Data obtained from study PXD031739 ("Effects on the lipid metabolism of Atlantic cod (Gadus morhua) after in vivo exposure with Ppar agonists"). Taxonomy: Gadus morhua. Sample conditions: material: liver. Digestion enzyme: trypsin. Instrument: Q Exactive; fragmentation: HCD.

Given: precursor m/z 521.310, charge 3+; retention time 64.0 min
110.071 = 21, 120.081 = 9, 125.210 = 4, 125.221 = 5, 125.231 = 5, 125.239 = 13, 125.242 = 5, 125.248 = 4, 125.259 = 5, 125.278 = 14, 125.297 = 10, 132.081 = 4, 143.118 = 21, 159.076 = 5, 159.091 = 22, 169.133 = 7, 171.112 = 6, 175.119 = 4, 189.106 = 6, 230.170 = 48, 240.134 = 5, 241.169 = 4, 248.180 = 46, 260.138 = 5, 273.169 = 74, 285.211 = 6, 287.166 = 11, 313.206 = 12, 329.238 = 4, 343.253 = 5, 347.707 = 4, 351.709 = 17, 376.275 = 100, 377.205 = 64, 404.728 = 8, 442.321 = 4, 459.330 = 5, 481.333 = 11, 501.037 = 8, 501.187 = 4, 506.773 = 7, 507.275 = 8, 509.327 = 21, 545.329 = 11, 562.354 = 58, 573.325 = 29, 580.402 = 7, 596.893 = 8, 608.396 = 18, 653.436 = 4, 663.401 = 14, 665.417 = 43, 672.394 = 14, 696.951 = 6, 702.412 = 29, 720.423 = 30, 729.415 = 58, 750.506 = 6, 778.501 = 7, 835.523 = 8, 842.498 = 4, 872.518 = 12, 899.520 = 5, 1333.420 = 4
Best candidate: (tmt)-M(ox)PVVGLGTWK(tmt) (prob. 0.99)
Modifications: a TMT 6/10/11-plex tag on the N-terminus, oxidation on M1 and a TMT 6/10/11-plex tag on K10
Chemical formula: C67[13C]8H122N14[15N]2O17S
Theoretical neutral mass: 1560.9104 Da
Intensity explained: 70%
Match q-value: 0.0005
Protein match: alcohol dehydrogenase (NADP(+)) (A0A8C4Z319)
Residues whose order the peaks leave open: P2-V3
Identified fragments: y1 (376.275) | y2 (562.354) | y3 (663.401) | y4 (720.423) | b1 (377.205) | b3 (573.325) | b4 (672.394) | b5 (729.415) | b6 (842.498) | b7 (899.520) | y2-NH3(2+) (273.169) | y4-H2O (702.412) | y4-H2O(2+) (351.709) | y6-H2O (872.518) | b3-CH4SO (509.327) | b4-CH4SO (608.396) | b5-CH4SO (665.417) | b6-CH4SO (778.501) | b7-CH4SO (835.523) | a3 (545.329) | int GL-CO (143.118) | int GT (159.076) | int GL (171.112) | immonium W (159.091) | cleaved tag (230.170)